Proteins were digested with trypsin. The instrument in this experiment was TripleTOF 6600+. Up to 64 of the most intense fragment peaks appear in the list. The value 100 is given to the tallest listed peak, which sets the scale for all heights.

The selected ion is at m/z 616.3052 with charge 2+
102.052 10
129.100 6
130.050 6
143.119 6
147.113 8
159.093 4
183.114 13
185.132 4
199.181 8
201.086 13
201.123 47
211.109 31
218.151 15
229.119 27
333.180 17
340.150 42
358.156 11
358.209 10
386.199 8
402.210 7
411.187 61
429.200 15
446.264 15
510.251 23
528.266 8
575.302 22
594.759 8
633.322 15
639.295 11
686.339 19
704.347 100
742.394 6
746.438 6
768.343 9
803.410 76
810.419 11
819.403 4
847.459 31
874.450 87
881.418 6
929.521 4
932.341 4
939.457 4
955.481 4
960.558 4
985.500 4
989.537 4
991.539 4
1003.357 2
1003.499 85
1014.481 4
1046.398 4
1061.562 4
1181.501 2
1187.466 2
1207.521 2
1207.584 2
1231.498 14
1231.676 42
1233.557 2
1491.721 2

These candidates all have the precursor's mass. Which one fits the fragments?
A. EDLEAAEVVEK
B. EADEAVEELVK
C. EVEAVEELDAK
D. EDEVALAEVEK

The answer is C, EVEAVEELDAK. The counts of b and y ions that match are 3 for A, 2 for B, 15 for C and 2 for D.

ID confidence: 0.99
Identified fragments: y1 at 147.113, y2 at 218.151, y3 at 333.180, y4 at 446.264, y5 at 575.302, y6 at 704.347, y7 at 803.410, y7^2+ at 402.210, y8 at 874.450, y9 at 1003.499, b2 at 229.119, b3 at 358.156, b4 at 429.200, b5 at 528.266, b9 at 1014.481, y6-18 at 686.339, y9-18 at 985.500, b2-18 at 211.109, b3-18 at 340.150, b4-18 at 411.187, b5-18 at 510.251, b6-18 at 639.295, b7-18 at 768.343, b8-18 at 881.418, a2 at 201.123, internal EA at 201.086